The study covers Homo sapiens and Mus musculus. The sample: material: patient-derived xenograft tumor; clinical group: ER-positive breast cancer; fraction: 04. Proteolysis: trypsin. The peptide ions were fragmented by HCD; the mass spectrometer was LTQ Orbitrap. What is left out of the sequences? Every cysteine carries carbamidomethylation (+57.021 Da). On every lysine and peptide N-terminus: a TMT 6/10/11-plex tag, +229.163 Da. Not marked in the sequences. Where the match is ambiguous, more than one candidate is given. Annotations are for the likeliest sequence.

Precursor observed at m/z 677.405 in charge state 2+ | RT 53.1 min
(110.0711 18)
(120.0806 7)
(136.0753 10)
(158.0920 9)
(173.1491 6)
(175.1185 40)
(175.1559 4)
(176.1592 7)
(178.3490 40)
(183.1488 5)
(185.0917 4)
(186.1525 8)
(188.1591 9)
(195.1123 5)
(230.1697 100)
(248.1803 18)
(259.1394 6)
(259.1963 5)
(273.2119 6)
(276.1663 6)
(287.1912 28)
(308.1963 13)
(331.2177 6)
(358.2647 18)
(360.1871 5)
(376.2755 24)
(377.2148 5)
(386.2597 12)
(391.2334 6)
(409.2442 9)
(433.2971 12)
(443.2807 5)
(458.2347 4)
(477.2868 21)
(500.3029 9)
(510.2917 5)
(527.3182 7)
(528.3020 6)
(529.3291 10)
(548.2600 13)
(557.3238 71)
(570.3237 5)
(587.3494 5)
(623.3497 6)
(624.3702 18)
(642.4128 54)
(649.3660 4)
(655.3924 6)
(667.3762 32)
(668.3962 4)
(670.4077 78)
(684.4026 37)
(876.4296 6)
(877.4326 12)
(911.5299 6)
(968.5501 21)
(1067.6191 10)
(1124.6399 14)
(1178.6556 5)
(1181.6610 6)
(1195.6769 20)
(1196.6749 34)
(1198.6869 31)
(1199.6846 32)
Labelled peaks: tag ion 230.17, b6 670.41, b5 557.32, a6 642.41, y1 175.12, y6 684.40, y6-17 667.38, b1 287.19, y10 968.55, a2 358.26, int(IPP) 308.20, b2 386.26, a5 529.33, y11 1067.62, y1-17 158.09, b4 500.30, int(PPIT) 409.24, y2-17 259.14, y9 911.53, y2 276.17, a1 259.20, y5-17 570.32, y5 587.35, b3 443.28, int(PPITT) 510.29, y3 377.21, y3-17 360.19, precursor-18^2 668.40
Plausible peptides: {"GVGGGIPPITTR": 0.99}
Modifications: only the fixed ones | Chemical formula: C57[13C]4H105N16[15N]O17 | Theoretical neutral mass: 1352.7979 Da | Matched intensity: 58% | Backbone bonds with an ion: 10 of 11